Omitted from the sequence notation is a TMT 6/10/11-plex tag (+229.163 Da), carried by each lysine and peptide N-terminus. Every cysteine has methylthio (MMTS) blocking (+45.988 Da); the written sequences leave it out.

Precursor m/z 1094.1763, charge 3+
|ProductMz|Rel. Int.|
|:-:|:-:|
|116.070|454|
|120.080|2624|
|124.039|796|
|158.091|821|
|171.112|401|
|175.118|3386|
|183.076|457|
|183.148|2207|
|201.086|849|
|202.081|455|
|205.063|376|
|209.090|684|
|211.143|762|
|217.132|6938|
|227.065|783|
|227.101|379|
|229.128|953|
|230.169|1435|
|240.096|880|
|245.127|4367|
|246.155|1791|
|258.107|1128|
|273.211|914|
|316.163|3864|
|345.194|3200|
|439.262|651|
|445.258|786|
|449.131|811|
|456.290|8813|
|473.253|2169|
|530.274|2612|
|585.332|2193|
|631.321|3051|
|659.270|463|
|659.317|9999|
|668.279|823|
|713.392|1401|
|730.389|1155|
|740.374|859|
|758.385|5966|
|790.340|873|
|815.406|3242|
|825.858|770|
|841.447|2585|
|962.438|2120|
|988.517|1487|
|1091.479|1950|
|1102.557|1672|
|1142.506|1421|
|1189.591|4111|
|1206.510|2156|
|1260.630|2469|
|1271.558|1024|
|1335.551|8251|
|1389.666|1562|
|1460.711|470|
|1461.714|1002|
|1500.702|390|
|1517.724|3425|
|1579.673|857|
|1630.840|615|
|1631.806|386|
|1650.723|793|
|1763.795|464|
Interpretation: DQGEVGM(+15.99)EDEPFALGAEASNFQQEPIAR (very high)
PTMs: oxidation on M7; Calculated monoisotopic mass: 3279.5193 Da; Bonds covered: 25 of 27; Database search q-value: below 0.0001; Source protein: Synaptopodin (Synpo, Q9Z327); Protein positions: 643-670; Species: Rattus norvegicus; Measured neutral mass: 3279.507 Da; Order taken from the database: P11-F12, P25-I26
Peaks accounted for:
659.317  b4
456.290  y4
1335.551  b10
217.132  int. PF-CO
758.385  b5
245.127  int. PF
1189.591  y10
316.163  int. PFA
1517.724  y14
175.118  y1
815.406  b6
345.194  b1
631.321  a4
120.080  imm F
530.274  b3
841.447  y7
1260.630  y11
183.148  int. PI-CO
585.332  y5
473.253  b2
1206.510  b9
962.438  b7
1091.479  b8
246.155  y2
1102.557  y9
1389.666  y12
988.517  y8
230.169  tag ion
1142.506  b9-CH4SO
713.392  y6
730.389  a5
258.107  int. QE
1271.558  b10-CH4SO
229.128  y2-NH3
240.096  int. QE-H2O
740.374  b5-H2O
1579.673  b12
201.086  int. AE
158.091  y1-NH3
449.131  int. GM(+15.99)ED
1650.723  b13
445.258  a2
211.143  int. PI
209.090  int. EP-H2O
439.262  y4-NH3
1460.711  y13
1763.795  b14
183.076  int. AE-H2O
202.081  int. SN
171.112  int. LG
1500.702  y14-NH3
227.101  int. EP
205.063  int. GM(+15.99)

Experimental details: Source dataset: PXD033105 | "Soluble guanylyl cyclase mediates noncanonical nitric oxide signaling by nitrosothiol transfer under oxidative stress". The study's record names Mus musculus and Rattus norvegicus. Digestion of the proteins employed trypsin. Instrument = Q Exactive HF.